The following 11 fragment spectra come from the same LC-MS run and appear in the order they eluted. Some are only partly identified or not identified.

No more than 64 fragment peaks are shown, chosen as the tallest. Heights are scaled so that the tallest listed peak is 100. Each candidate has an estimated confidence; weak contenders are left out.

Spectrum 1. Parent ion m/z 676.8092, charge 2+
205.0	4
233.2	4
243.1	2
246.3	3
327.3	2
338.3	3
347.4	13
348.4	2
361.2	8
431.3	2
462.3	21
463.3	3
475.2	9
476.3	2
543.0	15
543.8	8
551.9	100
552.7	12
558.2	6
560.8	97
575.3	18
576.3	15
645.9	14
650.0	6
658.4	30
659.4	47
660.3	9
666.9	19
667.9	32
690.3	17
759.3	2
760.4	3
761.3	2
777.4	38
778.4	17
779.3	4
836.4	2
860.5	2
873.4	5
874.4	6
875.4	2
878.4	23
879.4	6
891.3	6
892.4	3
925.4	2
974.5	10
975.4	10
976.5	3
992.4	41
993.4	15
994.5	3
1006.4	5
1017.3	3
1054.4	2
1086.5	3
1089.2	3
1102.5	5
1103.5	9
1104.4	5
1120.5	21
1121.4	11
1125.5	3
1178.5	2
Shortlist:
1) M[+15.9949]KDSPDSDKASR [65%]
Matched peaks: 778.4 y(7), 575.3 b(5), 690.3 b(6), 777.4 b(7), 1178.5 b(11), 558.2 b(5)-NH3, 759.3 b(7)-H2O, 874.4 b(8)-H2O, 992.4 a(9), 667.9 parent-H2O++, 779.3 y(7) iso1

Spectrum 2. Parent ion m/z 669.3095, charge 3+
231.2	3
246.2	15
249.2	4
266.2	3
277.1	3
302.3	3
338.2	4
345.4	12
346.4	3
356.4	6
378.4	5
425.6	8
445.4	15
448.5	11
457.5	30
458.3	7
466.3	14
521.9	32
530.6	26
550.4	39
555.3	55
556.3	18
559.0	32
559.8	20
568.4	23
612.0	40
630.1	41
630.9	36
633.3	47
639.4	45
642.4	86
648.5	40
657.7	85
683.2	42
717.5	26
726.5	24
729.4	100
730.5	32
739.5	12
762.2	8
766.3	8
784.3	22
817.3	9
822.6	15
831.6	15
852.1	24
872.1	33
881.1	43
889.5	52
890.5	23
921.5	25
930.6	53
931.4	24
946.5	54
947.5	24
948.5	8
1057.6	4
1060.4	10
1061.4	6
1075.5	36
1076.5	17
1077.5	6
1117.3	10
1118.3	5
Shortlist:
1) SMHQAQTM[+15.9949]EGC[+57.0215]SSPIVVK [90%]
2) AMHQSQTM[+15.9949]EGC[+57.0215]SSPIVVK [5%]
Different peptides fit this precursor.
Modifications: oxidation on M8 and carbamidomethylation on C11
Calculated mass: 2004.9067 Da
Mass error: -0.0 ppm
Bonds covered: 12 of 17
Matched peaks, taking the likeliest candidate: 246.2 y(2), 345.4 y(3), 555.3 y(5), 642.4 y(6), 729.4 y(7), 889.5 y(8), 445.4 y(8)++, 946.5 y(9), 1075.5 y(10), 612.0 y(11)++, 762.2 y(14)++, 683.2 b(6), 784.3 b(7), 466.3 b(8)++, 1060.4 b(9), 530.6 b(9)++, 1117.3 b(10), 559.0 b(10)++, 639.4 b(11)++, 831.6 b(15)++, 881.1 b(16)++, 930.6 b(17)++, 1057.6 y(10)-H2O, 338.2 b(3)-H2O, 521.9 b(9)-H2O++, 921.5 b(17)-H2O++, 717.5 b(13)-H2O++ or y(13)-H2O++, 726.5 y(13)++ or b(13)++, 556.3 y(5) iso1, 730.5 y(7) iso1, 890.5 y(8) iso1, 947.5 y(9) iso1, 1061.4 b(9) iso1, 1076.5 y(10) iso1, 1118.3 b(10) iso1

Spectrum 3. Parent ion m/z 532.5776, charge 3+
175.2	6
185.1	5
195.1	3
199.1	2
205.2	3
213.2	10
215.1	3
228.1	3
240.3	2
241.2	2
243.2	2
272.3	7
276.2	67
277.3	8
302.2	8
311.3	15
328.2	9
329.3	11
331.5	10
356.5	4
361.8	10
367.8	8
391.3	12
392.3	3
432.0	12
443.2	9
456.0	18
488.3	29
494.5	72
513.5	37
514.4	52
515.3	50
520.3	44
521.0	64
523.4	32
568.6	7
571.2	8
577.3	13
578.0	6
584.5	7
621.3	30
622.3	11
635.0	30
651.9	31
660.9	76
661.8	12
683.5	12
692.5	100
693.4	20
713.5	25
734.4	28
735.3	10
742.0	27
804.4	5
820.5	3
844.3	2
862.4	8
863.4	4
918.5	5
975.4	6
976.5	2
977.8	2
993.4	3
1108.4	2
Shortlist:
1) DPDDQYKLTEDTR [99%]
Modifications: none
Calculated mass: 1594.7111 Da
Mass error: -0.1 ppm
Bonds covered: 11 of 12
Matched peaks: 175.2 y(1), 276.2 y(2), 391.3 y(3), 520.3 y(4), 621.3 y(5), 311.3 y(5)++, 513.5 y(8)++, 577.3 y(9)++, 635.0 y(10)++, 692.5 y(11)++, 494.5 y(12)+++, 213.2 b(2), 328.2 b(3), 443.2 b(4), 571.2 b(5), 862.4 b(7), 975.4 b(8), 488.3 b(8)++, 660.9 b(11)++, 683.5 y(11)-H2O++, 195.1 b(2)-H2O, 651.9 b(11)-H2O++, 185.1 a(2), 367.8 b(6)++ or y(6)++, 432.0 y(7)++ or b(7)++, 734.4 y(6) or b(6), 392.3 y(3) iso1, 622.3 y(5) iso1, 863.4 b(7) iso1, 976.5 b(8) iso1

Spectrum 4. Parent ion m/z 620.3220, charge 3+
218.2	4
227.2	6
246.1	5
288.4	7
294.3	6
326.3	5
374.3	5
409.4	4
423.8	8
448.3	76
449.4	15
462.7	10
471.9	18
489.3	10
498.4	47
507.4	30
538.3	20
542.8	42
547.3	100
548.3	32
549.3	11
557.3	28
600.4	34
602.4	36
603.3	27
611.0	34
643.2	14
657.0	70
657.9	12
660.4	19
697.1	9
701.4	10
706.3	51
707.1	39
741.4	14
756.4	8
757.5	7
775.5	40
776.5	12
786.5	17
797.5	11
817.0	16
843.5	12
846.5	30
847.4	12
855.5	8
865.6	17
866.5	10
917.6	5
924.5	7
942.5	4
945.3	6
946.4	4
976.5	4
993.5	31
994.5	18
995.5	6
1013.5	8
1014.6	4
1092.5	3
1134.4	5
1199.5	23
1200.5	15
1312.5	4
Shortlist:
1) ILVC[+57.0215]APSNSAADLVC[+57.0215]LR [99%]
Modifications: carbamidomethylation on C4 and carbamidomethylation on C15
Calculated mass: 1857.9441 Da
Mass error: +0.0 ppm
Bonds covered: 12 of 16
Matched peaks: 288.4 y(2), 448.3 y(3), 547.3 y(4), 660.4 y(5), 775.5 y(6), 846.5 y(7), 423.8 y(7)++, 917.6 y(8), 817.0 y(15)++, 227.2 b(2), 326.3 b(3), 557.3 b(5), 741.4 b(7), 855.5 b(8), 942.5 b(9), 471.9 b(9)++, 1013.5 b(10), 507.4 b(10)++, 542.8 b(11)++, 1199.5 b(12), 600.4 b(12)++, 657.0 b(13)++, 706.3 b(14)++, 786.5 b(15)++, 924.5 b(9)-H2O, 462.7 b(9)-H2O++, 498.4 b(10)-H2O++, 449.4 y(3) iso1, 548.3 y(4) iso1, 776.5 y(6) iso1, 847.4 y(7) iso1, 1014.6 b(10) iso1, 1200.5 b(12) iso1

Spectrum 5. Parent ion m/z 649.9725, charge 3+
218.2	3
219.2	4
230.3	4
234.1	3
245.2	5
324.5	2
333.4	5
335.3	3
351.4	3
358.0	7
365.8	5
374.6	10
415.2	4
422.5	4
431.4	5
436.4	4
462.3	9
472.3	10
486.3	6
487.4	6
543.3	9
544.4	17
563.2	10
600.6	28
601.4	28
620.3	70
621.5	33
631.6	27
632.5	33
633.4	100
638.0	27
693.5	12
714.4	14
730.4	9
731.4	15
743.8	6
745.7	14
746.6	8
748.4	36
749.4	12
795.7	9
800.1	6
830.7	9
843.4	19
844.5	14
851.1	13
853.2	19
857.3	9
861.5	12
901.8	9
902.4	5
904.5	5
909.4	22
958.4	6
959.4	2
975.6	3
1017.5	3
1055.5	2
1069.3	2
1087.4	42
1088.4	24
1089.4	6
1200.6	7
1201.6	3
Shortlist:
1) TQLEELEDELQGTEDAK [99%]
Modifications: none
Calculated mass: 1946.8957 Da
Mass error: +0.0 ppm
Bonds covered: 12 of 16
Matched peaks: 218.2 y(2), 462.3 y(4), 563.2 y(5), 620.3 y(6), 748.4 y(7), 861.5 y(8), 431.4 y(8)++, 230.3 b(2), 472.3 b(4), 714.4 b(6), 843.4 b(7), 958.4 b(8), 1087.4 b(9), 1200.6 b(10), 600.6 b(10)++, 693.5 b(12)++, 743.8 b(13)++, 901.8 b(16)++, 731.4 y(7)-NH3, 851.1 y(15)-H2O++, 544.4 b(9)++ or y(10)-H2O++, 621.5 y(6) iso1, 749.4 y(7) iso1, 959.4 b(8) iso1, 1088.4 b(9) iso1, 1201.6 b(10) iso1

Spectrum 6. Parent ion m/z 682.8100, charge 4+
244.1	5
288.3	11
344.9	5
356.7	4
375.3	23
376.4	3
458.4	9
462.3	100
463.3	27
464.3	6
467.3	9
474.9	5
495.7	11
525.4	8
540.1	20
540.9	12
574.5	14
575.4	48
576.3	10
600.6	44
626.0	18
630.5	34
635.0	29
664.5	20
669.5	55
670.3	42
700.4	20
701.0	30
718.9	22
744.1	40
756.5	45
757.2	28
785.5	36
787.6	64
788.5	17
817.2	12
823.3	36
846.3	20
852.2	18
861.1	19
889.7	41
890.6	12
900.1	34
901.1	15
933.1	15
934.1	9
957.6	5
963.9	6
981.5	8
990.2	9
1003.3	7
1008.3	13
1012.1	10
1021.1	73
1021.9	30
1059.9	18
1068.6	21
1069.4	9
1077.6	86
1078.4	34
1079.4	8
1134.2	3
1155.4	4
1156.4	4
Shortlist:
1) SSSPSDSDTSGFSSGSDHLSDLISSLR [99%]
Modifications: none
Calculated mass: 2727.2107 Da
Mass error: +0.1 ppm
Bonds covered: 13 of 26
Matched peaks: 288.3 y(2), 375.3 y(3), 462.3 y(4), 575.4 y(5), 344.9 y(6)++, 700.4 y(13)++, 744.1 y(14)++, 787.6 y(15)++, 525.4 y(15)+++, 861.1 y(16)++, 574.5 y(16)+++, 889.7 y(17)++, 933.1 y(18)++, 823.3 y(24)+++, 1008.3 b(11), 1155.4 b(12), 963.9 b(20)++, 1021.1 b(21)++, 1077.6 b(22)++, 1134.2 b(23)++, 244.1 b(3)-H2O, 1012.1 b(21)-H2O++, 1068.6 b(22)-H2O++, 846.3 b(9)-H2O or y(25)-H2O+++, 852.2 y(25)+++ or y(16)-H2O++, 376.4 y(3) iso1, 463.3 y(4) iso1, 576.3 y(5) iso1

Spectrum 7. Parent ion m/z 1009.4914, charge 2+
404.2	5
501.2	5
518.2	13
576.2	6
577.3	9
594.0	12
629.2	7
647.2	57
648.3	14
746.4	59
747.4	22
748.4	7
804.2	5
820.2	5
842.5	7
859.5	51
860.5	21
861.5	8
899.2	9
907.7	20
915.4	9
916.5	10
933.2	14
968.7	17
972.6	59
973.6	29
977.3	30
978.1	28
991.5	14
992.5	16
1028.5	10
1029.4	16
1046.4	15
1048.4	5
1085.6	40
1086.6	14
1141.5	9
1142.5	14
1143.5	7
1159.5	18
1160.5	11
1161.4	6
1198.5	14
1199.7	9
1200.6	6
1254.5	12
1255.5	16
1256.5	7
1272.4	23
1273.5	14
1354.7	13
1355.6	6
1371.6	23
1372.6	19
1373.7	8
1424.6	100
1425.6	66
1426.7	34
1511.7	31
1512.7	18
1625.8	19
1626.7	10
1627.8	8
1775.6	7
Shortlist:
1) GM[+15.9949]GMNSPELLLLVENC[+57.0215]PK [80%]
2) GMGM[+15.9949]NSPELLLLVENC[+57.0215]PK [15%]
The fragments leave the site open.
Source protein: Symplekin (sympk, Q7ZYV9)
Protein positions: 824-841
Matched peaks, taking the likeliest candidate: 404.2 y(3), 518.2 y(4), 647.2 y(5), 746.4 y(6), 859.5 y(7), 972.6 y(8), 1085.6 y(9), 1198.5 y(10), 1424.6 y(12), 1511.7 y(13), 1625.8 y(14), 907.7 y(16)++, 594.0 b(6), 820.2 b(8), 933.2 b(9), 1046.4 b(10), 1159.5 b(11), 1272.4 b(12), 1371.6 b(13), 501.2 y(4)-NH3, 629.2 y(5)-H2O, 842.5 y(7)-NH3, 576.2 b(6)-H2O, 915.4 b(9)-H2O, 916.5 b(9)-NH3, 1028.5 b(10)-H2O, 1029.4 b(10)-NH3, 1141.5 b(11)-H2O, 1142.5 b(11)-NH3, 1254.5 b(12)-H2O, 1255.5 b(12)-NH3, 1354.7 b(13)-NH3, 648.3 y(5) iso1, 747.4 y(6) iso1, 860.5 y(7) iso1, 973.6 y(8) iso1, 1086.6 y(9) iso1, 1143.5 b(11)-NH3 iso1, 1160.5 b(11) iso1, 1199.7 y(10) iso1, 1256.5 b(12)-NH3 iso1, 1273.5 b(12) iso1, 1355.6 b(13)-NH3 iso1, 1372.6 b(13) iso1, 1425.6 y(12) iso1, 1512.7 y(13) iso1, 1626.7 y(14) iso1

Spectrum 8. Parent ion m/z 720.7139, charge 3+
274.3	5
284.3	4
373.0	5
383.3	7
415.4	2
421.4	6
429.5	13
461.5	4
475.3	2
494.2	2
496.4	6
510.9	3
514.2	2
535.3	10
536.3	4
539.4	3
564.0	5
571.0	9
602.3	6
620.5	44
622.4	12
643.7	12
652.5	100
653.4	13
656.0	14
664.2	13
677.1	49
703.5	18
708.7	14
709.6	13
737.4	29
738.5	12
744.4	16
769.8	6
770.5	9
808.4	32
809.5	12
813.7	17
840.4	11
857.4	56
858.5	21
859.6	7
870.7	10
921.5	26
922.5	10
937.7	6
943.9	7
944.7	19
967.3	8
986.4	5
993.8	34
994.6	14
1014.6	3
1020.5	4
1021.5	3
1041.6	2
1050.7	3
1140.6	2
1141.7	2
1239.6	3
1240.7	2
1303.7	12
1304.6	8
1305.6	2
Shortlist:
1) C[+57.0215]KEVQVIPWVLADSNFVR [99%]
Modifications: carbamidomethylation on C1
Calculated mass: 2159.1197 Da
Mass error: +0.1 ppm
Bonds covered: 11 of 17
Matched peaks: 274.3 y(2), 535.3 y(4), 622.4 y(5), 737.4 y(6), 808.4 y(7), 921.5 y(8), 461.5 y(8)++, 1020.5 y(9), 510.9 y(9)++, 1303.7 y(11), 652.5 y(11)++, 744.4 b(6), 857.4 b(7), 429.5 b(7)++, 1140.6 b(9), 571.0 b(9)++, 1239.6 b(10), 620.5 b(10)++, 677.1 b(11)++, 769.8 b(13)++, 870.7 b(15)++, 943.9 b(16)++, 993.8 b(17)++, 840.4 b(7)-NH3, 703.5 b(12)-H2O++, 813.7 b(14)++ or y(14)-H2O++, 536.3 y(4) iso1, 738.5 y(6) iso1, 809.5 y(7) iso1, 858.5 b(7) iso1, 922.5 y(8) iso1, 1021.5 y(9) iso1, 1240.7 b(10) iso1, 1304.6 y(11) iso1

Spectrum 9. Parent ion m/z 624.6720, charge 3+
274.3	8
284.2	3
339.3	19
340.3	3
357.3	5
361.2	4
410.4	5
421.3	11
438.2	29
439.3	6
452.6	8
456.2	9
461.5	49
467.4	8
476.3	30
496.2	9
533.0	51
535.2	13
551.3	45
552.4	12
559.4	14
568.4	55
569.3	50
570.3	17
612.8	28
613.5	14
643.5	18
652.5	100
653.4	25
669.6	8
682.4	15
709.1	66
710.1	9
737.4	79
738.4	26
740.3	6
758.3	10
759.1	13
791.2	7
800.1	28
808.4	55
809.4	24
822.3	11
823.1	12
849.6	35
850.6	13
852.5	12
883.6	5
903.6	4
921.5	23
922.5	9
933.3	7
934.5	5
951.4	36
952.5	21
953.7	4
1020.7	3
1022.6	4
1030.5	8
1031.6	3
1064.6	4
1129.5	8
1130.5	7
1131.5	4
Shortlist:
1) EVQVIPWVLADSNFVR [99%]
Modifications: none
Calculated mass: 1870.9941 Da
Mass error: +0.0 ppm
Bonds covered: 12 of 15
Matched peaks: 274.3 y(2), 421.3 y(3), 535.2 y(4), 737.4 y(6), 808.4 y(7), 921.5 y(8), 461.5 y(8)++, 652.5 y(11)++, 709.1 y(12)++, 758.3 y(13)++, 822.3 y(14)++, 357.3 b(3), 456.2 b(4), 852.5 b(7), 951.4 b(8), 476.3 b(8)++, 1064.6 b(9), 533.0 b(9)++, 568.4 b(10)++, 669.6 b(12)++, 800.1 b(14)++, 849.6 b(15)++, 643.5 y(11)-H2O++, 438.2 b(4)-H2O, 551.3 b(5)-H2O, 467.4 b(8)-H2O++, 559.4 b(10)-H2O++, 552.4 b(5)-H2O iso1, 738.4 y(6) iso1, 809.4 y(7) iso1, 922.5 y(8) iso1, 952.5 b(8) iso1

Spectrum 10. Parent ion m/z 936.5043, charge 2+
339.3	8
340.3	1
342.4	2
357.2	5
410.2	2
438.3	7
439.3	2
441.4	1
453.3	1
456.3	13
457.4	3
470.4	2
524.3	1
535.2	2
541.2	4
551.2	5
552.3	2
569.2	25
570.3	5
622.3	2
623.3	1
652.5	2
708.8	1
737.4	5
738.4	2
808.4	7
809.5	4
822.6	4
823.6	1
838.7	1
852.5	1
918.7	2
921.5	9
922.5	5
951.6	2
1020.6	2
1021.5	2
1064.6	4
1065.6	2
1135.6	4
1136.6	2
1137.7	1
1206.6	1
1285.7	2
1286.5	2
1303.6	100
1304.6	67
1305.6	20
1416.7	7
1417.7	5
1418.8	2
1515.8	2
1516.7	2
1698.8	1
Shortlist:
1) EVQVIPWVLADSNFVR [99%]
Modifications: none
Calculated mass: 1870.9941 Da
Mass error: -0.0 ppm
Bonds covered: 8 of 15
Matched peaks: 622.3 y(5), 737.4 y(6), 808.4 y(7), 921.5 y(8), 1303.6 y(11), 1416.7 y(12), 822.6 y(14)++, 357.2 b(3), 456.3 b(4), 569.2 b(5), 1064.6 b(9), 1135.6 b(10), 339.3 b(3)-H2O, 438.3 b(4)-H2O, 551.2 b(5)-H2O, 541.2 a(5), 457.4 b(4) iso1, 570.3 b(5) iso1, 623.3 y(5) iso1, 738.4 y(6) iso1, 809.5 y(7) iso1, 922.5 y(8) iso1, 1065.6 b(9) iso1, 1136.6 b(10) iso1, 1304.6 y(11) iso1, 1417.7 y(12) iso1

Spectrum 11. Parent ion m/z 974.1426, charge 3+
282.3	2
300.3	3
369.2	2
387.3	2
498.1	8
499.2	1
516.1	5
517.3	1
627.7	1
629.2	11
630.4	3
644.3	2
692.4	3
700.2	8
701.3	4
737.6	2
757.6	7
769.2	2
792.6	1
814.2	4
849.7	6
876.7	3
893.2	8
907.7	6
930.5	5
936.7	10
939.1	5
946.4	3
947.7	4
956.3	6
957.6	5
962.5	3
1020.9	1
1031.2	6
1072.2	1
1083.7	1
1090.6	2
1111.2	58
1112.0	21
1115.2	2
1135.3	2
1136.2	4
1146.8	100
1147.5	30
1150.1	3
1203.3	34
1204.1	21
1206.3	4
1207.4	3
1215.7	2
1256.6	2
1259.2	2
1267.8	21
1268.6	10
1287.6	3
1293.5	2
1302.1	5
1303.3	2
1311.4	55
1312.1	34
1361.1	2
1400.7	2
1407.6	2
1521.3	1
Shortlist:
1) [+42.0106]-ASVSELAC[+57.0215]IYSALILHDDEVSITEDK [99%]
Modifications: acetylation on the N-terminus and carbamidomethylation on C8
Calculated mass: 2919.4059 Da
Mass error: +0.0 ppm
Bonds covered: 14 of 25
Matched peaks: 692.4 y(6), 1287.6 y(11), 1400.7 y(12), 757.6 y(13)++, 814.2 y(14)++, 849.7 y(15)++, 893.2 y(16)++, 1031.2 y(18)++, 1111.2 y(19)++, 1146.8 y(20)++, 1203.3 y(21)++, 1267.8 y(22)++, 1311.4 y(23)++, 936.7 y(25)+++, 300.3 b(3), 516.1 b(5), 629.2 b(6), 700.2 b(7), 1407.6 b(13), 1115.2 b(20)++, 1302.1 y(23)-H2O++, 498.1 b(5)-H2O, 499.2 b(5)-H2O iso1, 517.3 b(5) iso1, 630.4 b(6) iso1, 701.3 b(7) iso1

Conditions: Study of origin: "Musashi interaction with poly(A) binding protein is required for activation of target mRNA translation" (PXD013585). Sample organism: Xenopus laevis. The study asks which proteins associate with Musashi1 to allow stimulation of target mRNA translation during Xenopus oocyte maturation. Oocytes were injected with mRNA encoding GST-tagged Musashi1 or GST alone, and glutathione pull-downs were analysed by gel lane LC-MS/MS in three replicate experiments with four lanes each. Conditions of this sample: material: oocytes; extract: glutathione pull-down, in-gel tryptic digest. Proteolysis was carried out with trypsin. Data were collected on LTQ Orbitrap Velos. Low-resolution MS/MS; allow 0.5 m/z on fragment masses.